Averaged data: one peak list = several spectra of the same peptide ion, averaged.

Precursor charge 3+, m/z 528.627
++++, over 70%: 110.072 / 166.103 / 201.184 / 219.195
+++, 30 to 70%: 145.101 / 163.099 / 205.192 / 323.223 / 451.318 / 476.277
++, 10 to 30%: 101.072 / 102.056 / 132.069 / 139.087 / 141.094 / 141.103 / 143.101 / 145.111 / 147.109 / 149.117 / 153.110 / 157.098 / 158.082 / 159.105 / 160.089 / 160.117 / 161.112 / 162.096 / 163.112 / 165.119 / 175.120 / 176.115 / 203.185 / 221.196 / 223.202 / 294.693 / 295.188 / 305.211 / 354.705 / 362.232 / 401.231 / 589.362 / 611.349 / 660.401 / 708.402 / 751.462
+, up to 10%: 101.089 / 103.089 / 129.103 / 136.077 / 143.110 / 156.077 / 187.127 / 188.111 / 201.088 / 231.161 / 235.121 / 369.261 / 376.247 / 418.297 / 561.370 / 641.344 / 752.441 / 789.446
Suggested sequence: (itraq8)-GNIAESPC(cam)K(itraq8)
Conf.: probable, 90%
Modified residues: an iTRAQ 8-plex tag on the N-terminus, carbamidomethylation on C8 and an iTRAQ 8-plex tag on K9
Explained intensity: 18%
Bond coverage: 8 of 8
Protein match: Uncharacterized fimbrial-like protein YehD (yehD, P33343)
Residues whose order the peaks leave open: none
Ions assigned: y1 = 451.318, y2 = 611.349, y3 = 708.402, y3²⁺ = 354.705, b1 = 362.232, b2 = 476.277, b3 = 589.362, b4 = 660.401, b5 = 789.446, a3 = 561.370, E immonium = 102.056, whole tag = 305.211

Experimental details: This one is from Escherichia coli. Method used for fragmentation: HCD.